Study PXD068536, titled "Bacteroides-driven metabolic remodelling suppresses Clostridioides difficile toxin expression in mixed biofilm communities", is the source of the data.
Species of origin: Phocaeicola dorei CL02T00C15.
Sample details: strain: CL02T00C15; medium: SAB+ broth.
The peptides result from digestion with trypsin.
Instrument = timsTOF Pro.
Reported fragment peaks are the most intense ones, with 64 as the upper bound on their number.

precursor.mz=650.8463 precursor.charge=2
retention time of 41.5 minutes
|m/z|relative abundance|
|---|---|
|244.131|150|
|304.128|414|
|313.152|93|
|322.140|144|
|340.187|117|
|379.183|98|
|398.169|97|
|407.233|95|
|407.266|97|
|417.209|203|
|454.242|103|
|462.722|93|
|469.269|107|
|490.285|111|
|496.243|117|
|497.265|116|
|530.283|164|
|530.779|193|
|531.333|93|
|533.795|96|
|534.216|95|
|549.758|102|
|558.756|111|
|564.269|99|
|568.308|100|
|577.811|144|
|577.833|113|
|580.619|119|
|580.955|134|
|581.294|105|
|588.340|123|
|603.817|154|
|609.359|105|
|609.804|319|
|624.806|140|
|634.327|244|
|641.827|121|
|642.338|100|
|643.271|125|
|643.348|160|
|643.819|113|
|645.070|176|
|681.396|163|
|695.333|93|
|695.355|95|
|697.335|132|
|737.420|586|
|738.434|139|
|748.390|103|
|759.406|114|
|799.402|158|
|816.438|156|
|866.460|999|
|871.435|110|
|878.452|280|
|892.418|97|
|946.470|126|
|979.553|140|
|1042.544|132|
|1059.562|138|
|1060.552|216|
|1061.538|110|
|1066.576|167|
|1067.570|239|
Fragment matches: 304.128 [b3-H2O]; 322.140 [b3]; 407.266 [y3]; 417.209 [b4-H2O]; 490.285 [y8 2+]; 533.795 [y9 2+]; 564.269 [b5]; 568.308 [y10-H2O 2+]; 641.827 [precursor-H2O 2+]; 642.338 [precursor-NH3 2+]; 737.420 [y6]; 866.460 [y7]; 979.553 [y8]; 1066.576 [y9]
Candidates, best first:
- FSSIETTQFIK (prob. 99%)
Calculated mass: 1299.6711 Da
Matched intensity: 33%
Bond coverage: 5 of 10
Observed mass: 1299.678 Da
Order not fixed by the main ion series: F1-S2, T6-Q8, F9-K11